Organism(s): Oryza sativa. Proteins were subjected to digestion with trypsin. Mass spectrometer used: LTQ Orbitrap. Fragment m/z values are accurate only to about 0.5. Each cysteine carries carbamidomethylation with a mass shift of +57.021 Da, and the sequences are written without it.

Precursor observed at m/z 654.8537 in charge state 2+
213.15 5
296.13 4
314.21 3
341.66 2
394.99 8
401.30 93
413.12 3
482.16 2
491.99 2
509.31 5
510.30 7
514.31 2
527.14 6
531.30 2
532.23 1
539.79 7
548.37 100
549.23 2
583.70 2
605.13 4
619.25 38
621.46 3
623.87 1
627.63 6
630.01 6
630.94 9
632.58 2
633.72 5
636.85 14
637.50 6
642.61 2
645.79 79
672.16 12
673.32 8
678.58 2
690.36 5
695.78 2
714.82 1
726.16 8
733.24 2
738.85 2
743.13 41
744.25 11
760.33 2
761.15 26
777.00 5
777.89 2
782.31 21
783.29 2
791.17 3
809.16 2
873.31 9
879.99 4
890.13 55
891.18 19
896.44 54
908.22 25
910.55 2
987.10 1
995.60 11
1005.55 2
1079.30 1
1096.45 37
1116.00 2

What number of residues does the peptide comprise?
Residue count: 11.

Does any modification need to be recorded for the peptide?
No modifications to list.

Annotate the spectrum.
y3 (401.30); y4 (548.37); y5 (619.25); y6 (782.31); y7 (896.44); y8 (995.60); y9 (1096.45); b2 (213.15); b3 (314.21); b4 (413.12); b5 (527.14); b6 (690.36); b7 (761.15); b8 (908.22); b3-H2O (296.13); b4-H2O (394.99); b5-H2O (509.31); b5-NH3 (510.30); b6-H2O (672.16); prec-H2O^2 (645.79); y4+i (549.23); y6+i (783.29)

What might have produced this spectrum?
VLTVNYAFPER (99%)

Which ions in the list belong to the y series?
y3, y4, y5, y6, y7, y8 and y9.

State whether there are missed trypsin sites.
It has none.